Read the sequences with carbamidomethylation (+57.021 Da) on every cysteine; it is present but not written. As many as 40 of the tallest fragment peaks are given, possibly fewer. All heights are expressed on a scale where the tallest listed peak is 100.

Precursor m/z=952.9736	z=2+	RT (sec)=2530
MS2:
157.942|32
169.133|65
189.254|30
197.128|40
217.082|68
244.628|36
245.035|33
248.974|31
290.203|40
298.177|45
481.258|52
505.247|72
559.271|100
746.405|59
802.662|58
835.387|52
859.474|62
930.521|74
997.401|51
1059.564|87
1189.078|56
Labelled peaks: internal-PVT at 298.177; b6 at 505.247; y6 at 559.271; b8 at 746.405; b9 at 859.474; b10 at 930.521; b11 at 1059.564
Match: AAPHGAIQLAEASEPVTDGA
Probability correct: 90%
Also possible: n/a
Monoisotopic mass: 1903.9276 Da
Explained intensity: 44%
Protein match: PH domain-containing protein (MMYC01_201782, A0A175VVQ1)
Residues: 159-178
Observed mass: 1903.933 Da
Order not fixed by the main ion series: A1-A6, I7-Q8, A12-E14, P15-A20

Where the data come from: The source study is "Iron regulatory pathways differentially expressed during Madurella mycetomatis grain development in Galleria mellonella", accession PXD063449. The sample originates from Madurella mycetomatis. The sample: strain: MM55; material: mycelia; treatment: iron limitation; time: 7 days; medium: iron-deplete yeast nitrogen base with glucose and glutamine, pH 6.5; extract: SDS lysate, FASP tryptic digest. Protease for the digest: trypsin. The instrument was Q Exactive, and the fragmentation method was HCD.